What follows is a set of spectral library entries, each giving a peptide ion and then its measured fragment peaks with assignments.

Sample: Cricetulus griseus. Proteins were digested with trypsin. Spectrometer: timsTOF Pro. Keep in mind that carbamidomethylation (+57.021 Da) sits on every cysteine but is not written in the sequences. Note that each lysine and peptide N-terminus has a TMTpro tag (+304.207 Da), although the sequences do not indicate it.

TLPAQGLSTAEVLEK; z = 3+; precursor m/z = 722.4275
141.086 16
143.112 19
145.096 14
153.070 6
158.094 5
171.080 21
173.095 16
186.104 11
201.097 13
249.137 5
253.169 71
257.258 76
259.264 85
263.278 79
265.284 84
335.148 5
337.152 15
365.207 5
406.262 11 b1+
451.318 22 y1+
519.343 61 b2+
580.361 33 y2+
616.394 8 b3+
659.437 6 a4+
687.434 49 b4+
693.444 38 y3+
704.460 9
759.417 5
787.497 6 a5+
792.514 19 y4+
815.492 39 b5+
855.487 10 b6-NH3+
872.514 100 b6+
921.555 13 y5+
957.602 4 a7+
985.597 24 b7+
1035.674 5
1054.622 6 b8-H2O+
1072.624 5 b8+
1137.658 5
Reliability: confident, 99%